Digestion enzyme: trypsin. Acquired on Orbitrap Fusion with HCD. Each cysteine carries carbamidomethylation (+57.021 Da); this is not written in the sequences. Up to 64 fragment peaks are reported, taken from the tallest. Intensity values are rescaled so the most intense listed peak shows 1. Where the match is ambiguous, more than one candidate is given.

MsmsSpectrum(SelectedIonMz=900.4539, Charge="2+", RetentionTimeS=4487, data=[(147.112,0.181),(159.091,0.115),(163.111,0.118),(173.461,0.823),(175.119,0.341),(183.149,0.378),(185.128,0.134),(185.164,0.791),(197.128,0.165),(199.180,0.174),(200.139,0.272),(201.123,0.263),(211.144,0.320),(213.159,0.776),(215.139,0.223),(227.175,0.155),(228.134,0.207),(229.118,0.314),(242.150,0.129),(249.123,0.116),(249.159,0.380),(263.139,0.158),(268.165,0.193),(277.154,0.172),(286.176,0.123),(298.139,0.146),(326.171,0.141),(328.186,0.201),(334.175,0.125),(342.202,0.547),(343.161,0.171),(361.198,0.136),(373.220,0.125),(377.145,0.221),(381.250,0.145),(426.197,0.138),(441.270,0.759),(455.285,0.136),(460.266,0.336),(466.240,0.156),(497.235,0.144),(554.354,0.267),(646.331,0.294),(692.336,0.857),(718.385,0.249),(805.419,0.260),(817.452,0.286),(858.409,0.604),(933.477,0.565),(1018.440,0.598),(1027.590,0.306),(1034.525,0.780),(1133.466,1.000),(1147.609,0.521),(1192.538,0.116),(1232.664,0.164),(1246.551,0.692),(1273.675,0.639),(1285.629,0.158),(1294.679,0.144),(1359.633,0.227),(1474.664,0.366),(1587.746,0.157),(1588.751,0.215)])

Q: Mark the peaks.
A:
175.119 → y1+ +R
361.198 → y2+ +W
460.266 → y3+ +V
646.331 → y5+ +AD
858.409 → y7+ +PD
1018.440 → y8+ +C
1133.466 → y9+ +D
1246.551 → y10+ +I
1359.633 → y11+ +L
1474.664 → y12+ +D
1587.746 → y13+ +I
213.159 → b2+ +VI
441.270 → b4+ +ID
554.354 → b5+ +L
185.164 → a2+
342.202 → int(IID)
455.285 → int(IIDL)
159.091 → immonium W
1588.751 → y13+ iso1

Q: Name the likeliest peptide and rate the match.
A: VIIDLIDCPDADVWR
Conf.: confident, 99%

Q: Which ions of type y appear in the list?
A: y1, y2, y3, y5, y7, y8, y9, y10, y11, y12 and y13.

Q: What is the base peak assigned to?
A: Ion: y9+. m/z: 1133.466. Corresponds to the last 9 residues (DCPDADVWR), charge 1+.

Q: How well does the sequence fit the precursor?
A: Theory gives m/z 900.4535; the error is then +0.5 ppm.